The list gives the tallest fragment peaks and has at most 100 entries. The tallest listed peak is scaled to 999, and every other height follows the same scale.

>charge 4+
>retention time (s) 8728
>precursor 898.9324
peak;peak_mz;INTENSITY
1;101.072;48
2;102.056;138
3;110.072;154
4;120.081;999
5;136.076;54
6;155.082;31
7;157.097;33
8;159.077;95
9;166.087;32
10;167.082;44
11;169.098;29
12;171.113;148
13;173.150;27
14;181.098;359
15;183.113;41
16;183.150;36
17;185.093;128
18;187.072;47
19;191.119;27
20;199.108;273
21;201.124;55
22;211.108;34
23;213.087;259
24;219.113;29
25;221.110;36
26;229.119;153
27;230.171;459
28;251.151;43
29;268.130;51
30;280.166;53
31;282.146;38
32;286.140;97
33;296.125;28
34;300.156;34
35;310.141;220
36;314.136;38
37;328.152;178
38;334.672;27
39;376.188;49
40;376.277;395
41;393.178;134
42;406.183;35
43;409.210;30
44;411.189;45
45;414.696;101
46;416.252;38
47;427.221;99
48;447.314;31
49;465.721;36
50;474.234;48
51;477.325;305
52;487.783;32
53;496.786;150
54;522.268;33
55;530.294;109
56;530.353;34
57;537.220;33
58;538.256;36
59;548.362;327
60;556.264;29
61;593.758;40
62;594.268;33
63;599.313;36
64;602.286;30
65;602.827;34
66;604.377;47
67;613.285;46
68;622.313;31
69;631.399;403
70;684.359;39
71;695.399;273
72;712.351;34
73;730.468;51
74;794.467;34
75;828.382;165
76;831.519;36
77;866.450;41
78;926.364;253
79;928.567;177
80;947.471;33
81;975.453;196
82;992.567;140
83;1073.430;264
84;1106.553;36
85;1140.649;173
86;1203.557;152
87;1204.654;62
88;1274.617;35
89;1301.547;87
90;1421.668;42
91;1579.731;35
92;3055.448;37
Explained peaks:
376.277 → y1
477.325 → y2
548.362 → y3
695.399 → y4
794.467 → y5
992.567 → y7
496.786 → y7^2
1204.654 → y9
602.827 → y9^2
416.252 → b1
530.294 → b2
926.364 → b5
1073.430 → b6
1301.547 → b8
530.353 → y3-H2O
631.399 → y4-CH4SO
730.468 → y5-CH4SO
831.519 → y6-CH4SO
928.567 → y7-CH4SO
487.783 → y7-H2O^2
1140.649 → y9-CH4SO
599.313 → b3-H3PO4
828.382 → b5-H3PO4
975.453 → b6-H3PO4
1203.557 → b8-H3PO4
1421.668 → b10-H3PO4
1579.731 → b12-H3PO4
157.097 → internal GV
159.077 → internal AS
167.082 → internal SP-H2O
171.113 → internal PT-CO
181.098 → internal PT-H2O
183.113 → internal TV-H2O
185.093 → internal SP
187.072 → internal DA
191.119 → internal AF-CO
199.108 → internal PT
201.124 → internal TV
213.087 → internal PD
219.113 → internal AF
229.119 → internal ID
268.130 → internal SPT-H2O
286.140 → internal SPT
296.125 → internal DPT-H2O
300.156 → internal IDA
310.141 → internal PDP
314.136 → internal DPT
328.152 → internal PTE
376.188 → internal DFI
409.210 → internal VPDP
411.189 → internal PDPT
427.221 → internal PTEV
556.264 → internal PTEVE
613.285 → internal PTEVEG
102.056 → imm. E
120.081 → imm. F
230.171 → cleaved tag
Putative peptide: [TMT6plex]-WNS[Phospho]NDFIDAFASPTEVEGVPDPTVM[Oxidation]ATK[TMT6plex]
Reliability: 99%
Competing matches: none found
Modifications: a TMT 6/10/11-plex tag on the N-terminus, phosphorylation on S3, oxidation on M25 and a TMT 6/10/11-plex tag on K28
Calculated monoisotopic mass: 3591.6886 Da
Precursor error: +3.3 ppm
Explained intensity: 84%
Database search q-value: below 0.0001
Precursor neutral mass: 3591.700 Da
Order not shown by the fragments: S3-D5, I7-D8, A9-V19, P20-D21, P22-T23

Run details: The sample was sourced from Mus musculus. Phosphoproteomics of mouse models of neurodegeneration (CK-p25, 5XFAD, Tau P301S) in hippocampus and cortex, compared with wild-type or control mice. TMT-multiplexed peptides were enriched for phosphotyrosine, MAPK/CDK substrate motifs or global phosphopeptides. Sample conditions: method: TMT labelled, phosphopeptide enrichment, LC-MS/MS. Peptides were produced with trypsin as the protease. The peptide ions were fragmented by HCD.